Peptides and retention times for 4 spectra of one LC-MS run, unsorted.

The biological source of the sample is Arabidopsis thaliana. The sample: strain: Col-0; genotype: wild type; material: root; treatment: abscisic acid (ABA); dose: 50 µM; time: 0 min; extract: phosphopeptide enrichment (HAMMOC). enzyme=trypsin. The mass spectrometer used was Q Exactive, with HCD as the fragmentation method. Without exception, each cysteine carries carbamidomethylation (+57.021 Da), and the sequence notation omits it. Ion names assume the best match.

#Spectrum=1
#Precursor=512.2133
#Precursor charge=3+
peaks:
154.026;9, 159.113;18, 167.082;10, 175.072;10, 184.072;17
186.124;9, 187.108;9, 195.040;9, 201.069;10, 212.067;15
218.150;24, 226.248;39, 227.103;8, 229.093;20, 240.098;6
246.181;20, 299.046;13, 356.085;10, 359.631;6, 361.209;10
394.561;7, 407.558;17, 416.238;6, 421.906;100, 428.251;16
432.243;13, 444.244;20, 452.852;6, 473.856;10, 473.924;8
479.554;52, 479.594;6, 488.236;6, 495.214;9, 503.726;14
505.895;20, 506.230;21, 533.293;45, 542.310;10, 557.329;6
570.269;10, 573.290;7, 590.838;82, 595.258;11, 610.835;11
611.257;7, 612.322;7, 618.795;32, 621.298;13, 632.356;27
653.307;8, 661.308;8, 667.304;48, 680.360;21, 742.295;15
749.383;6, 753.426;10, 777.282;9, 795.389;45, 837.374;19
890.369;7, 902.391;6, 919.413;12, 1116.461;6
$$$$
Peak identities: p-H3PO4^3+ 479.554; y11^2+ 618.795; y2 218.150; y4 444.244; b2 299.046; b2-H3PO4 201.069; y10^2+ 570.269; y12-H3PO4^2+ 653.307; y5 557.329
Assignment: MS[Phospho]PNSEHDIPEAK
P(correct): 99%
RT: 35.2 min

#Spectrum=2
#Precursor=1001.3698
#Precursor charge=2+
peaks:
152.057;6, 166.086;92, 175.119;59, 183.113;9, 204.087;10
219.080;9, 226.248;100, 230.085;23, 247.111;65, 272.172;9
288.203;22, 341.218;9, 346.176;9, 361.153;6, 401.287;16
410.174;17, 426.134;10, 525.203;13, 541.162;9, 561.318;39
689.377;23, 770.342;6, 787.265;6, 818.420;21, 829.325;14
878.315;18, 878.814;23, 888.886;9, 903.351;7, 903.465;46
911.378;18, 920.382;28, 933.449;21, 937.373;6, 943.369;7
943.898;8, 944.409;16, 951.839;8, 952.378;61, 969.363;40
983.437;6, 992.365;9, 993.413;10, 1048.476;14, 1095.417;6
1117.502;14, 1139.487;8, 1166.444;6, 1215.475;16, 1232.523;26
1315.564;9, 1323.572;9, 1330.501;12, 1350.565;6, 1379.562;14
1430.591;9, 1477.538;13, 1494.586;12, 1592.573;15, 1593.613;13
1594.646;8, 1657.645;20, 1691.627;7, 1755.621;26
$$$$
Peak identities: b2 247.111; p-H3PO4^2+ 952.378; y1 175.119; p-CH4SO^2+ 969.363; y4 561.318; y13 1755.621; y10-H3PO4 1232.523; y5 689.377; y13^2+ isotope 878.814; y2 288.203; y6 818.420; y7 933.449; y13-H3PO4 1657.645; y13^2+ 878.315; b3 410.174; y3 401.287; y9 1215.475; y12 1592.573; y9-H3PO4 1117.502; y13-H3PO4^2+ 829.325; y8 1048.476; y11-H3PO4 1379.562; y11 1477.538; b4 525.203; y12-H3PO4 1494.586; y10 1330.501; int M[Oxidation]YD 426.134; b2-CH4SO 183.113; p-H2O^2+ 992.365; b3-CH4SO 346.176; int YDM[Oxidation]D 541.162; y14^2+ 951.839; y13-CH4SO 1691.627; b6 787.265
Assignment: VM[Oxidation]YDM[Oxidation]DS[Phospho]DDEQCLLR
P(correct): 99%
RT: 65.5 min

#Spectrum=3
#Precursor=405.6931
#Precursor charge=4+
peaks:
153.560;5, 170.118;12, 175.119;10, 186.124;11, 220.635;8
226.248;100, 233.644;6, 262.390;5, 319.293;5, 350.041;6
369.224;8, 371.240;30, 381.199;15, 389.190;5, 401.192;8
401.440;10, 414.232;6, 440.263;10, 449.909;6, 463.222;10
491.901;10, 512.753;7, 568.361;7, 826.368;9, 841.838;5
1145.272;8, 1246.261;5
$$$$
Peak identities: y3 371.240; p-H3PO4^4+ 381.199; y3^2+ 186.124; p-NH3^4+ 401.440; y1 175.119; y7^2+ 463.222; y4-H3PO4 440.263; b7 826.368; y4-H3PO4^2+ 220.635; p-H2O^4+ 401.192; y8^2+ 512.753; y5-H3PO4 568.361; y7-H3PO4^2+ 414.232; y6-NH3^2+ 389.190
Assignment: FHHSSVMQKS[Phospho]PVR
P(correct): 99%
RT: 22.7 min

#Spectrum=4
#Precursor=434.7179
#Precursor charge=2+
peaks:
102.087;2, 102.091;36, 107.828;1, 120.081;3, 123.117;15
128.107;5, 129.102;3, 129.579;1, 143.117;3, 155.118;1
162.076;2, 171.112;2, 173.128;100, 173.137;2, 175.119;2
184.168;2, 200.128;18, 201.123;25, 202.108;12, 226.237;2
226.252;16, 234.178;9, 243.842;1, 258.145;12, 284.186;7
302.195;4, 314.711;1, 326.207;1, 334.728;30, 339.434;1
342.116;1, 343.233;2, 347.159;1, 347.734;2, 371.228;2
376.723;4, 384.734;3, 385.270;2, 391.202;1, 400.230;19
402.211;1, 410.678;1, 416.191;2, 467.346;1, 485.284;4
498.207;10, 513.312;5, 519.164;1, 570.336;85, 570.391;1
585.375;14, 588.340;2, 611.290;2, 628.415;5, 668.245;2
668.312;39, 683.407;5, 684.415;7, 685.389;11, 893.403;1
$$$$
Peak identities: a2 173.128; y6-H3PO4 570.336; y6 668.312; b2 201.123; y4-H3PO4 400.230; b3 258.145; y4 498.207; y5-H3PO4 513.312; int IG-CO 143.117; a4 343.233; y1 175.119; int IG 171.112; b4 371.228; y5 611.290; y7^2+ 391.202; y2 342.116
Assignment: SIGLGVS[Phospho]R
P(correct): 99%
RT: 46.9 min